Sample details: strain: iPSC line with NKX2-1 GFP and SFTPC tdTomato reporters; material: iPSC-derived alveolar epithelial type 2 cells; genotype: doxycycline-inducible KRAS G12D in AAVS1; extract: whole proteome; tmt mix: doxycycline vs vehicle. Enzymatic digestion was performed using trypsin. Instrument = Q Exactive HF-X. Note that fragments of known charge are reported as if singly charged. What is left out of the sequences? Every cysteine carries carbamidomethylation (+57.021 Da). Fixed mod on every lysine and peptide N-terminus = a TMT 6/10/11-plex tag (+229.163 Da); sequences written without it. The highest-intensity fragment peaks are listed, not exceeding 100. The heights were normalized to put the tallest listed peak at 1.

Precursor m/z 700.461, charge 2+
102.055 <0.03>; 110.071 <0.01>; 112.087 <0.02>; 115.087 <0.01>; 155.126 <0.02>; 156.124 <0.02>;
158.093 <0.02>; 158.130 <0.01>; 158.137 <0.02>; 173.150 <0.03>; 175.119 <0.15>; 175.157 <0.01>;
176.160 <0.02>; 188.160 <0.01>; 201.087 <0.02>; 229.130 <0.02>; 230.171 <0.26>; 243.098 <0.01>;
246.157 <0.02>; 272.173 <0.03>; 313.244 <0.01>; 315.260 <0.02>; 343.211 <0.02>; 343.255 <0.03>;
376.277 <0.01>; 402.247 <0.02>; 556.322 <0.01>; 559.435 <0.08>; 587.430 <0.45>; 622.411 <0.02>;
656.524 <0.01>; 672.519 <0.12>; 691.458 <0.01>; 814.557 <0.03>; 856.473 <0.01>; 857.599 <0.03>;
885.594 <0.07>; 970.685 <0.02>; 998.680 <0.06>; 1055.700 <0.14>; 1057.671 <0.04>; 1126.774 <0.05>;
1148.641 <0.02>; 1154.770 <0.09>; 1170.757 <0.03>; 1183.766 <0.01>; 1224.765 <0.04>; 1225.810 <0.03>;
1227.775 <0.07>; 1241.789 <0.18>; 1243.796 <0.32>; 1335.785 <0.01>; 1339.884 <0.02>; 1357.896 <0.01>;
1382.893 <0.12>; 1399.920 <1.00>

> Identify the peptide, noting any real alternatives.
* IKNAIGVAR 0.99

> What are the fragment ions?
y1 +R (175.119), y2 +A (246.157), y4 +GV (402.247), y8 (1057.671), b1 +I (343.255), b3 +KN (814.557), b4 +A (885.594), b5 +I (998.680), b6 +G (1055.700), b7 +V (1154.770), b8 +A (1225.810), y1-NH3 (158.093), y2-NH3 (229.130), a1 (315.260), a2 (672.519), a4 (857.599), a5 (970.685), a7 (1126.774), precursor-H2O(2+) (691.458), precursor (1399.920), Imm-R-NH3 (112.087), whole tag (230.171)